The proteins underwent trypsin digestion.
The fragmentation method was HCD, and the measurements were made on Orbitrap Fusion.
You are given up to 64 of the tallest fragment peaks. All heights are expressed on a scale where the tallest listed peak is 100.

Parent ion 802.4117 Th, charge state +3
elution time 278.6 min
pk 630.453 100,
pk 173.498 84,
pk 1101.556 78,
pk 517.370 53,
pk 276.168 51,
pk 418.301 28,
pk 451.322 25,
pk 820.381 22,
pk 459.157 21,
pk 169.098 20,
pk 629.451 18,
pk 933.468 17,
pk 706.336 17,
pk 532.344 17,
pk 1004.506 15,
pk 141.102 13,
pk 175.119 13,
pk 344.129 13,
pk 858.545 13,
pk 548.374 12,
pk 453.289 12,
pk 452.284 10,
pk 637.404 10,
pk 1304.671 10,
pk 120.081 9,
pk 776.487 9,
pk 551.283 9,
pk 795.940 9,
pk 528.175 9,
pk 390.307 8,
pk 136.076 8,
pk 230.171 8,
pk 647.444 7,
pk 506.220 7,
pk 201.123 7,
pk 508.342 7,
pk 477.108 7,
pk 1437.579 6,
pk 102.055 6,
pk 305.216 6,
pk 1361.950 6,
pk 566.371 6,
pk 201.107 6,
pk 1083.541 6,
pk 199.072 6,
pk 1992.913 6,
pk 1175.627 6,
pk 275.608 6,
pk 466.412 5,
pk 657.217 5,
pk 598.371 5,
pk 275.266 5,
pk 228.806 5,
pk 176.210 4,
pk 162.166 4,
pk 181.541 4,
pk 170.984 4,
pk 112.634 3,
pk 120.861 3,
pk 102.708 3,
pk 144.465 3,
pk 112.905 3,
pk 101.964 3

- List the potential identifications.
  #1 (+304.21)-LVLPMDDSEPALNSLDDTR: 99%

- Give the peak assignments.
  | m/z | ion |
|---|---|
| 175.119 | y1+ |
| 276.168 | y2+ |
| 506.220 | y4+ |
| 706.336 | y6+ |
| 820.381 | y7+ |
| 933.468 | y8+ |
| 1004.506 | y9+ |
| 1101.556 | y10+ |
| 551.283 | y10++ |
| 418.301 | b1+ |
| 517.370 | b2+ |
| 630.453 | b3+ |
| 858.545 | b5+ |
| 1175.627 | b8+ |
| 1304.671 | b9+ |
| 1083.541 | y10-H2O+ |
| 390.307 | a1+ |
| 141.102 | internal PA-CO |
| 169.098 | internal PA |
| 201.123 | internal SL |
| 344.129 | internal PMD |
| 459.157 | internal PMDD |
| 102.055 | E immonium |
| 305.216 | tag ion |

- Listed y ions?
  y1, y2, y4, y6, y7, y8, y9 and y10.

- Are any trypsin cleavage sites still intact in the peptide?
  None were missed.

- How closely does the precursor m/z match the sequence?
  The calculated value is m/z 802.4112, and the resulting error is +0.7 ppm.

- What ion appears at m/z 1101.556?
  m/z 1101.556 = y10+; the last 10 residues (PALNSLDDTR), charge 1+.